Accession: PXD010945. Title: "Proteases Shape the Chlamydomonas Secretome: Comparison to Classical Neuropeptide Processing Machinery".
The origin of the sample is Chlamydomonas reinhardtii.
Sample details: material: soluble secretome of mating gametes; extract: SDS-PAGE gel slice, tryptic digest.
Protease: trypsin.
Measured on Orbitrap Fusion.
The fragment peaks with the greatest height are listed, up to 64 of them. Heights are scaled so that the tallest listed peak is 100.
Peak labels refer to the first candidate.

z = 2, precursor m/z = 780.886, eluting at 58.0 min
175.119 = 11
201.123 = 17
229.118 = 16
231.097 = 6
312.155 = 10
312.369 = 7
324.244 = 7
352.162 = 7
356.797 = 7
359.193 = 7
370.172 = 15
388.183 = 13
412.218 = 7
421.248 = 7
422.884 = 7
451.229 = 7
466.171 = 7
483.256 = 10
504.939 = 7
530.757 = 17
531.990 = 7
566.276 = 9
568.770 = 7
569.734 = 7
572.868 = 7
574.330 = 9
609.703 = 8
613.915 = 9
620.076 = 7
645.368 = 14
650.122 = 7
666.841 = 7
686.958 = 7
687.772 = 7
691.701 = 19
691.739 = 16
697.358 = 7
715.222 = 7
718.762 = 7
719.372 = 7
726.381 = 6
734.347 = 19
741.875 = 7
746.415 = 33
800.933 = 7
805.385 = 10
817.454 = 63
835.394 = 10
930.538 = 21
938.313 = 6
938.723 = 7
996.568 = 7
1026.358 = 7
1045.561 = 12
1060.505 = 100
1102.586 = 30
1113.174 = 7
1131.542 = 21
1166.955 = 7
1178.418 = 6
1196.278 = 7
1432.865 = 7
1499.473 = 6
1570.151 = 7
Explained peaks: 175.12 y1; 201.12 b2; 359.19 b4; 412.22 b5-H2O; 451.23 y3; 483.26 b6-H2O; 530.76 y9 2+; 566.28 y10 2+; 726.38 b8; 734.35 y6; 835.39 y7; 1060.51 y9; 1131.54 y10
Peptide: LSGTAAPQTPADFER
Posterior probability: 99%
Also possible: nothing close
Mods: none; Elemental formula: C67H105N19O24; Calculated monoisotopic mass: 1559.7580 Da; Matched intensity: 31%; Cleavages seen: 8 of 14; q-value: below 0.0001; Protein: S1 motif domain-containing protein (CHLRE_10g428750v5, A0A2K3D9Q2); Residues: 1907-1921; Measured neutral mass: 1559.757 Da